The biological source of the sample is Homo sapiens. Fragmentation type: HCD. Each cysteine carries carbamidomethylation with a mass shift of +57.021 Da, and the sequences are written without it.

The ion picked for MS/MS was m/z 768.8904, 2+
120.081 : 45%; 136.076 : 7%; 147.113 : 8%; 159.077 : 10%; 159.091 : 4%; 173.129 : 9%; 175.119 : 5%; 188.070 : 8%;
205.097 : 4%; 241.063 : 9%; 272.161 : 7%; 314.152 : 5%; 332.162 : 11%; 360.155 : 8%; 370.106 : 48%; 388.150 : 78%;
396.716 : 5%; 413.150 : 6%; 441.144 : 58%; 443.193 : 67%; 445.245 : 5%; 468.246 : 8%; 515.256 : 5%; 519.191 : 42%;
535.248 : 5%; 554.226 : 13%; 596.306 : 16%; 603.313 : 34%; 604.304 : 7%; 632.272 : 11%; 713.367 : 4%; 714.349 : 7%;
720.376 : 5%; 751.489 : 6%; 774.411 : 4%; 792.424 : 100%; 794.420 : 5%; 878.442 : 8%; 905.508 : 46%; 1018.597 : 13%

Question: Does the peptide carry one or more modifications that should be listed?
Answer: Yes. Modification list: cyclisation to pyroglutamate on the N-terminus.

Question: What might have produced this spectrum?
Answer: [Gln->pyro-Glu]-QEFMILPVGASSFK (confidence 99%)

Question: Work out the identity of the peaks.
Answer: 147.113: y1+, 468.246: y4+, 596.306: y6+, 792.424: y8+, 396.716: y8++, 905.508: y9+, 1018.597: y10+, 388.150: b3+, 519.191: b4+, 632.272: b5+, 774.411: y8-H2O+, 360.155: a3+, 159.077: internal-AS, 120.081: imm. F

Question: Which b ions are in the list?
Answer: b3, b4 and b5.